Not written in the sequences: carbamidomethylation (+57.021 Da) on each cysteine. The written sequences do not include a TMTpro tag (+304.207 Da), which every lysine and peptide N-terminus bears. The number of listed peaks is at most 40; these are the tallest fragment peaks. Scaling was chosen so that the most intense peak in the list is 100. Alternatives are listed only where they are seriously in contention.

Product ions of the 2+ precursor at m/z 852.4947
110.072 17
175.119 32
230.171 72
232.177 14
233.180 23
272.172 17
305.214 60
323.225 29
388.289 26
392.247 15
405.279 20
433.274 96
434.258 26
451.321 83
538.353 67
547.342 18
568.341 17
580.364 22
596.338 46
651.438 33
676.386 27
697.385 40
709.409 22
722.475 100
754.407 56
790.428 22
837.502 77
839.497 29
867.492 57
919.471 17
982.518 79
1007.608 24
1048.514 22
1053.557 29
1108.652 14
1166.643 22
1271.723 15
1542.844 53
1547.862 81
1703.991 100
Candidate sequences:
- QYTGIN[Deamidated]AISK: 0.99
Elemental formula: C64[13C]14H128N14[15N]4O23 | Monoisotopic mass: 1702.9751 Da | Mass error: -0.1 ppm | Bond coverage: 9 of 9 | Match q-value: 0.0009 | Source protein: Actin-related protein 3 (ACTR3, P61158) | Residues: 255-264 | Protein's organism: Homo sapiens
Peak labels: 451.321 is y1, 538.353 is y2, 651.438 is y3, 722.475 is y4, 837.502 is y5, 1007.608 is y7, 1108.652 is y8, 1271.723 is y9, 433.274 is b1, 596.338 is b2, 697.385 is b3, 754.407 is b4, 867.492 is b5, 982.518 is b6, 1053.557 is b7, 1166.643 is b8, 405.279 is a1, 568.341 is a2, 839.497 is a5, 1703.991 is precursor, 305.214 is whole tag

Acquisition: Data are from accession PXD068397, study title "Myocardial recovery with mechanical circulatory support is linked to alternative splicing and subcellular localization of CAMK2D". Material from Homo sapiens was analysed. The sample was digested using trypsin. Spectrometer: Q Exactive HF-X. Fragment m/z values are singly charged equivalents where a charge could be assigned, and as recorded otherwise.